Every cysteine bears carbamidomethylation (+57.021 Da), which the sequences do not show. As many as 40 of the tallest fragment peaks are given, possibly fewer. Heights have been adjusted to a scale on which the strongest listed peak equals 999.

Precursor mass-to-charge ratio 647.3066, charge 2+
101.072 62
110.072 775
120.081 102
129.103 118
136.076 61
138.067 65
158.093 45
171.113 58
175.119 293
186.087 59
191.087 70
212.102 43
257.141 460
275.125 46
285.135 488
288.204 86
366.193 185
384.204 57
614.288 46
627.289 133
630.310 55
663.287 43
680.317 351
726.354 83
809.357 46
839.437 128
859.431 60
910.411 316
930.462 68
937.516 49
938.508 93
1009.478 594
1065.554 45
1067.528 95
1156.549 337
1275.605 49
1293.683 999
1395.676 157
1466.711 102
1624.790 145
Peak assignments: y(1) at 175.119 | y(6) at 680.317 | y(7) at 809.357 | y(8) at 910.411 | y(9) at 1009.478 | y(10) at 1156.549 | b(2) at 285.135 | b(3) at 384.204 | b(5) at 614.288 | y(1)-NH3 at 158.093 | y(6)-NH3 at 663.287 | b(3)-H2O at 366.193 | a(2) at 257.141 | Imm-H at 110.072 | Imm-F at 120.081 | Imm-Y at 136.076
Ranked matches: {"HFVTEPGMGYR": "confident, 99%"}
PTMs: none; Monoisotopic mass: 1292.5972 Da; Bond coverage: 6 of 10; Protein: KDP operon transcriptional regulatory protein KdpE (kdpE, A0ABY3YXN5); Residues the ladder does not order: P6-Y10

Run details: Origin (species): Streptomyces rimosus subsp. rimosus. Conditions of this sample: material: cells. The peptides result from digestion with trypsin. Note that the instrument was Q Exactive HF. Where isotope peaks gave a fragment's charge, it was converted to its singly charged m/z.